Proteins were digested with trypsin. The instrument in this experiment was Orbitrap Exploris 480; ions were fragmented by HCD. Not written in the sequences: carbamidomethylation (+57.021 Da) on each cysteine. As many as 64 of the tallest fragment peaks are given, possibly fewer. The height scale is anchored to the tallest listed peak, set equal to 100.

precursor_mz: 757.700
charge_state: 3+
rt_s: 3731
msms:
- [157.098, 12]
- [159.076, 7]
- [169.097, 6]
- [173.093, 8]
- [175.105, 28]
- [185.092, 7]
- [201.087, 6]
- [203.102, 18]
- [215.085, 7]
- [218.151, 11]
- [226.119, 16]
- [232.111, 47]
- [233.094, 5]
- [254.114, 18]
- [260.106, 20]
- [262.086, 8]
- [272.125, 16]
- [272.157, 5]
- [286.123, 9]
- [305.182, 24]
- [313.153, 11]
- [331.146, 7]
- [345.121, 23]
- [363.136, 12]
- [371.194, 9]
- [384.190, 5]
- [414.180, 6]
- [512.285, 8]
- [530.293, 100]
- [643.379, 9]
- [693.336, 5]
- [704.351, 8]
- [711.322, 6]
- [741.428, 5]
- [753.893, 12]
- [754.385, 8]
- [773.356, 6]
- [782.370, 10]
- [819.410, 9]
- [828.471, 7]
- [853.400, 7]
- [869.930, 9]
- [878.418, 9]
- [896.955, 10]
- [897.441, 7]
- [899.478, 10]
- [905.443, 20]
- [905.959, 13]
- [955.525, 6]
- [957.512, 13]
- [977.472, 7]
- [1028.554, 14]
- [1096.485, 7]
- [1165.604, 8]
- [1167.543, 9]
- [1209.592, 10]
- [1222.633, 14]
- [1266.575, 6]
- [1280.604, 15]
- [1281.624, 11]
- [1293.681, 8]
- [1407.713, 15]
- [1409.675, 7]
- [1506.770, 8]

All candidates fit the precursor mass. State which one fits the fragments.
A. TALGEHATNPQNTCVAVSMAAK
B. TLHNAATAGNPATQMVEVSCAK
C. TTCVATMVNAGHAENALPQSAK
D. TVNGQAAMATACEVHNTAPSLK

Candidate C.

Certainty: very high, 99%
Assignments:
  159.076 internal SA
  173.093 internal AT
  175.105 a2
  185.092 b2-H2O
  201.087 internal AE
  203.102 b2
  218.151 y2
  226.119 internal PQ
  232.111 internal CV-CO
  260.106 internal CV
  262.086 internal TC
  305.182 y3
  313.153 internal PQS
  331.146 internal CVA
  345.121 b3-H2O
  363.136 b3
  384.190 internal PQSA
  512.285 y5-H2O
  530.293 y5
  643.379 y6
  704.351 y14²⁺
  753.893 y15²⁺
  819.410 y16²⁺
  828.471 y8
  869.930 y17²⁺
  905.443 y18²⁺
  957.512 y9
  1028.554 y10
  1165.604 y11
  1222.633 y12
  1407.713 y14
  1506.770 y15